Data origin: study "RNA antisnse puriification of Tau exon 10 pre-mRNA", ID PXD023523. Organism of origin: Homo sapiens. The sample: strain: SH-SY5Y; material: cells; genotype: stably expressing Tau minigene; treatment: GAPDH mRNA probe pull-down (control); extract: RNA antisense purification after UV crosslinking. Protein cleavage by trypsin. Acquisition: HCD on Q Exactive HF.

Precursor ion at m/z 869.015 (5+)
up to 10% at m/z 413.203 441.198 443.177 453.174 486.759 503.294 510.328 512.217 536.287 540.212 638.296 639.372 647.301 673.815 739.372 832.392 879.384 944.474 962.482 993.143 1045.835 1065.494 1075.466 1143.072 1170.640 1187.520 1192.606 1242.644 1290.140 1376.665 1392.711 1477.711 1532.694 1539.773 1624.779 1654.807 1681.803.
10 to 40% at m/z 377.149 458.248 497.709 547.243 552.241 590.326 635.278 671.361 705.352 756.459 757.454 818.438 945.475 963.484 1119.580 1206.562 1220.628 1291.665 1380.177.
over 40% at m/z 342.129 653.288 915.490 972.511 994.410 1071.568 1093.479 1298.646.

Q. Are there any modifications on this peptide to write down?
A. Yes. Modification entry: oxidation on M15.

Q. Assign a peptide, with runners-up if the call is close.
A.
* HGEEVTPEDVLSAAM[Oxidation]YPDVFAHFKDFTATFGPLDSLNTR [0.99]

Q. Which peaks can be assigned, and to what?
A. 503.294 [y4] | 590.326 [y5] | 705.352 [y6] | 818.438 [y7] | 915.490 [y8] | 458.248 [y8^2+] | 972.511 [y9] | 486.759 [y9^2+] | 1119.580 [y10] | 1220.628 [y11] | 1291.665 [y12] | 1392.711 [y13] | 1539.773 [y14] | 1654.807 [y15] | 1143.072 [y20^2+] | 1192.606 [y21^2+] | 1298.646 [y23^2+] | 1380.177 [y24^2+] | 993.143 [y26^3+] | 1045.835 [y28^3+] | 1624.779 [y29^2+] | 453.174 [b4] | 552.241 [b5] | 653.288 [b6] | 879.384 [b8] | 994.410 [b9] | 497.709 [b9^2+] | 1093.479 [b10] | 547.243 [b10^2+] | 1206.562 [b11] | 647.301 [b12^2+] | 1290.140 [y23-NH3^2+] | 635.278 [b6-H2O] | 1075.466 [b10-H2O] | 638.296 [b12-H2O^2+] | 673.815 [b13-H2O^2+] | 342.129 [int(PED)] | 377.149 [int(SAAM[Oxidation])] | 413.203 [int(PLDS)] | 441.198 [int(PEDV)] | 443.177 [int(TPED)]